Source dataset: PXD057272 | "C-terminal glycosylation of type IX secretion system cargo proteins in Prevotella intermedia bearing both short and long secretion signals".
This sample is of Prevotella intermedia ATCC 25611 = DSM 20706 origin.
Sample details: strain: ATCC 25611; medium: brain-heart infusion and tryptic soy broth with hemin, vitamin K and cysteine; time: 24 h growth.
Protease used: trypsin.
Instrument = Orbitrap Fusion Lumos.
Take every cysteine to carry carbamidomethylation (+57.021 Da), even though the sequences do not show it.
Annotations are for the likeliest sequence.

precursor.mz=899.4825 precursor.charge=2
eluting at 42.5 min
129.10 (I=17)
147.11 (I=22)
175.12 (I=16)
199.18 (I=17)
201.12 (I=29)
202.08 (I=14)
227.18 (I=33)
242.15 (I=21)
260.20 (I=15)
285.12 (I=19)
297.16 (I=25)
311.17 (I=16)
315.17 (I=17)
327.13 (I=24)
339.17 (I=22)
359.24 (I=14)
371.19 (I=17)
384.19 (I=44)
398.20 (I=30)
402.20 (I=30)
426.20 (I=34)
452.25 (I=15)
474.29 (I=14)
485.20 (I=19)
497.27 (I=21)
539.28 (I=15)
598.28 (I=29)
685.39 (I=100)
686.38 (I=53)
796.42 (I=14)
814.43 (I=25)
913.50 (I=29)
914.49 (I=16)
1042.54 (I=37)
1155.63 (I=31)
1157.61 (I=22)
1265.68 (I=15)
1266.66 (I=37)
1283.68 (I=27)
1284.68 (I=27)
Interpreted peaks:
147.11: y1
260.20: y2
474.29: y4
685.39: y6
814.43: y7
913.50: y8
1042.54: y9
1155.63: y10
1283.68: y11
201.12: b2
315.17: b3
402.20: b4
129.10: y1-18
796.42: y7-18
1265.68: y11-18
1266.66: y11-17
297.16: b3-18
384.19: b4-18
497.27: b5-18
202.08: internal NS
242.15: internal IQ
327.13: internal PND
371.19: internal QLE
426.20: internal PNDV
539.28: internal PNDVI
1284.68: y11 iso1
Top candidate: VTNSIQLEVEPNDVIK
Certainty: 0.99
Elemental formula: C78H132N20O28
Monoisotopic mass: 1796.9520 Da
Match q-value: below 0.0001
Precursor neutral mass: 1796.950 Da